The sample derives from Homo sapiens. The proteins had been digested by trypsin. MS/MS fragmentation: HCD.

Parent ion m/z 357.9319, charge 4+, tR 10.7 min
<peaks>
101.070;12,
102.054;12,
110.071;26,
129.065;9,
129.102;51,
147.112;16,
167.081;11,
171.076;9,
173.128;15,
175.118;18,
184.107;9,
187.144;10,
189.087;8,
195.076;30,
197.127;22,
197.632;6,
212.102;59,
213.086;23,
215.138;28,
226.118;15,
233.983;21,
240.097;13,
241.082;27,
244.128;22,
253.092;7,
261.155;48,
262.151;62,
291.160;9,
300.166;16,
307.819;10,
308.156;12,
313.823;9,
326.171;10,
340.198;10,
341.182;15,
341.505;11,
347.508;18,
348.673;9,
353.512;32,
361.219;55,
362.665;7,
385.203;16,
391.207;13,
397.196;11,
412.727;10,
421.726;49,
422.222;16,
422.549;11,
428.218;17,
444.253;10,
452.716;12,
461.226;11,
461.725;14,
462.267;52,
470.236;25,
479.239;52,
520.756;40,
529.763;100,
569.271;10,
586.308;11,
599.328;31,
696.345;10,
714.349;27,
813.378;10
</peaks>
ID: QEITDKDHTVSR
Reliability: confident
Modifications: none | Monoisotopic mass: 1427.7005 Da | Share of listed intensity explained: 58% | Observed mass: 1427.698 Da | Order not fixed by the main ion series: Q1-E2
Matched peaks:
<peaks>
101.070;12 [a1+],
102.054;12 [imm. E],
110.071;26 [imm. H],
129.065;9 [?],
129.102;51 [?],
147.112;16 [?],
167.081;11 [?],
171.076;9 [?],
173.128;15 [?],
175.118;18 [y1+],
184.107;9 [?],
187.144;10 [int. IT-CO],
189.087;8 [?],
195.076;30 [?],
197.127;22 [int. IT-H2O],
197.632;6 [?],
212.102;59 [?],
213.086;23 [?],
215.138;28 [int. IT],
226.118;15 [?],
233.983;21 [?],
240.097;13 [b2-H2O+],
241.082;27 [b2-NH3+],
244.128;22 [int. DK],
253.092;7 [int. DH],
261.155;48 [?],
262.151;62 [y2+],
291.160;9 [y5-H2O++],
300.166;16 [y5++],
307.819;10 [?],
308.156;12 [?],
313.823;9 [?],
326.171;10 [?],
340.198;10 [?],
341.182;15 [?],
341.505;11 [?],
347.508;18 [?],
348.673;9 [y6-H2O++],
353.512;32 [y9+++],
361.219;55 [y3+],
362.665;7 [?],
385.203;16 [?],
391.207;13 [y10+++],
397.196;11 [?],
412.727;10 [?],
421.726;49 [y7++],
422.222;16 [?],
422.549;11 [?],
428.218;17 [?],
444.253;10 [y4-H2O+],
452.716;12 [?],
461.226;11 [?],
461.725;14 [?],
462.267;52 [y4+],
470.236;25 [y8-H2O++],
479.239;52 [y8++],
520.756;40 [y9-H2O++],
529.763;100 [y9++],
569.271;10 [?],
586.308;11 [y10++],
599.328;31 [y5+],
696.345;10 [y6-H2O+],
714.349;27 [y6+],
813.378;10 [?]
</peaks>